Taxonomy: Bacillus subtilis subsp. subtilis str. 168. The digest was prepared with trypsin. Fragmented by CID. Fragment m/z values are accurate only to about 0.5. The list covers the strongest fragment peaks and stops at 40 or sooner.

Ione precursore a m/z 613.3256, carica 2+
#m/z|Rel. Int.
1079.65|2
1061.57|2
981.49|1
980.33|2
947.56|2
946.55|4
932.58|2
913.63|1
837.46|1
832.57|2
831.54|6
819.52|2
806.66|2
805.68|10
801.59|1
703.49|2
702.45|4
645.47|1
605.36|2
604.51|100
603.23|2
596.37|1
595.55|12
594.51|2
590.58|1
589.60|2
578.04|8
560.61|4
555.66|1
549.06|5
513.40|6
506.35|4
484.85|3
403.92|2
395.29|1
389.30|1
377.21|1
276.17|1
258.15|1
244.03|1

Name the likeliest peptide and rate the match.
EAGHELTVIEK
Probability: 0.99

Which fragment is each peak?
y8^2 = 484.85; b5-H2O = 506.35; y9^2 = 513.40; y10^2 = 549.06; p-H2O^2 = 604.51; y6 = 702.45; y6 iso1 = 703.49; y7 = 831.54; y7 iso1 = 832.57

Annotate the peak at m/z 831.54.
Ion y7 is the peak at m/z 831.54: the last 7 residues (ELTVIEK), charge 1+.